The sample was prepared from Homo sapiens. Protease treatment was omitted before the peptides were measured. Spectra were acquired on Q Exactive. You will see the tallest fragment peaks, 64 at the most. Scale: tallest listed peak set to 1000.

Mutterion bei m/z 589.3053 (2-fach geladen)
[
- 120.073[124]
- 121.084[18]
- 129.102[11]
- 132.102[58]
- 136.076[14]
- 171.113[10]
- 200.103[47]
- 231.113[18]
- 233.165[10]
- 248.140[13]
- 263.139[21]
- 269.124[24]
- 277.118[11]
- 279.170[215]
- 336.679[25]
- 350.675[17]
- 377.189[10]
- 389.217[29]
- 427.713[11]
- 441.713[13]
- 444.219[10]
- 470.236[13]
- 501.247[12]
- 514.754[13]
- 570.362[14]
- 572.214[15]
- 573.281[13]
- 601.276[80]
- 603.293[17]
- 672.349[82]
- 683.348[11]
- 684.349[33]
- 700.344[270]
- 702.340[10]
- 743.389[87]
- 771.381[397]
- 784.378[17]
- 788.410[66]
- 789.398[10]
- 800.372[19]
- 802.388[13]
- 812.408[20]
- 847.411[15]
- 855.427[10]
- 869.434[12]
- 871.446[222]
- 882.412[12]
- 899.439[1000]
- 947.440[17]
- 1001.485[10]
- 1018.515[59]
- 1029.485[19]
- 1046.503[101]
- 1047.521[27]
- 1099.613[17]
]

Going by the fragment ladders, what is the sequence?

Neutral precursor mass: 1176.596 Da, from m/z 589.3053 at charge 2+.

The b-ion series, read from the N-terminus, with a start of 1.007 (one proton):
b ion 470.236: +469.229 = a gap, left open
b ion 601.276: +131.040 = M
b ion 700.344: +99.068 = V
b ion 771.381: +71.037 = A
b ion 899.439: +128.058 = Q
b ion 1046.503: +147.064 = F
From the last b ion to the whole peptide (MH+, less water): 113.09 = L/I

These steps get as far as [469.229 Da]MVAQFL, leaving the gaps open. L is written for L/I.

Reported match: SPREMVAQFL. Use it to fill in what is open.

469.229 Da is SPRE, whose residues add up to 469.228.
Its calculated mass is 1176.596 Da, and the precursor gives 1176.596.

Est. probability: 99%
Identified fragments:
132.102,y1
279.170,y2
470.236,b4
601.276,b5
700.344,b6
350.675,b6++
771.381,b7
899.439,b8
1046.503,b9
389.217,y3-H2O
377.189,b7-H2O++
882.412,b8-NH3
441.713,b8-NH3++
1029.485,b9-NH3
514.754,b9-H2O++
573.281,a5
672.349,a6
743.389,a7
871.446,a8
1018.515,a9
171.113,VA internal
200.103,AQ internal
684.349,PREMVA internal